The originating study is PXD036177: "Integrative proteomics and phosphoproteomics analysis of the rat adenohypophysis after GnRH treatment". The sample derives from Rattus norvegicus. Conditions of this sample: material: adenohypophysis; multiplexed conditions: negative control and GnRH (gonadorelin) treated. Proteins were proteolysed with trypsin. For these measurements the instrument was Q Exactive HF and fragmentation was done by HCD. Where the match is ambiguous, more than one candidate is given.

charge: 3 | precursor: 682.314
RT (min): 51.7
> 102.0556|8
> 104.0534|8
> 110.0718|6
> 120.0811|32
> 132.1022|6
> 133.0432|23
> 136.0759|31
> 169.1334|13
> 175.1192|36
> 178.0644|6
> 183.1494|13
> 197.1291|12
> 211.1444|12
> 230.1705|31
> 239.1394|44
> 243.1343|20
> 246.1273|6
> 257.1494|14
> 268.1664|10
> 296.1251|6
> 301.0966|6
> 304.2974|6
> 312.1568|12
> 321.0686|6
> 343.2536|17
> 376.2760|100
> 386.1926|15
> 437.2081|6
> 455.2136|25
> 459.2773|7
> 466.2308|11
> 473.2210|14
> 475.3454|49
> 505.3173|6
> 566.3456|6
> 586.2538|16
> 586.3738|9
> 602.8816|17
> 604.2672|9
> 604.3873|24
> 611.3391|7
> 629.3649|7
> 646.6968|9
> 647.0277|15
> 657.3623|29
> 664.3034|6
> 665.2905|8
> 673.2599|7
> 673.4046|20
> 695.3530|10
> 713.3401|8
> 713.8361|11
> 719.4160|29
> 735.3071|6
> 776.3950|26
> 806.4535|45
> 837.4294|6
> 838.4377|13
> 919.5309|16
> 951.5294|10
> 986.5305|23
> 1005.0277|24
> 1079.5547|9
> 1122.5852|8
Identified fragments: 102.0556 E immonium | 104.0534 M immonium | 133.0432 C(cam) immonium | 230.1705 cleaved tag | 239.1394 b2-H2O | 243.1343 LE internal | 257.1494 b2 | 321.0686 C[Carbamidomethyl]C[Carbamidomethyl] internal | 376.2760 y1 | 386.1926 b3 | 455.2136 b4-H2O | 473.2210 b4 | 475.3454 y2 | 586.2538 b5-H2O | 586.3738 y3-H2O | 604.2672 b5 | 604.3873 y3 | 719.4160 y4 | 735.3071 b6 | 806.4535 y5 | 919.5309 y6 | 1079.5547 y7
Interpretation: [Acetyl]-TLESMMAC[Carbamidomethyl]C[Carbamidomethyl]LSDEVK[TMT6plex]
Estimated confidence: 0.99
Molecular formula: C80[13C]4H142N19[15N]O30S4 | Calculated monoisotopic mass: 2043.9188 Da | Explained intensity: 49% | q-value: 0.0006 | Protein: Guanine nucleotide-binding protein subunit alpha (Gna11, A6K871) | Organism: Rattus norvegicus | Order not fixed by the main ion series: T1-L2, A7-C8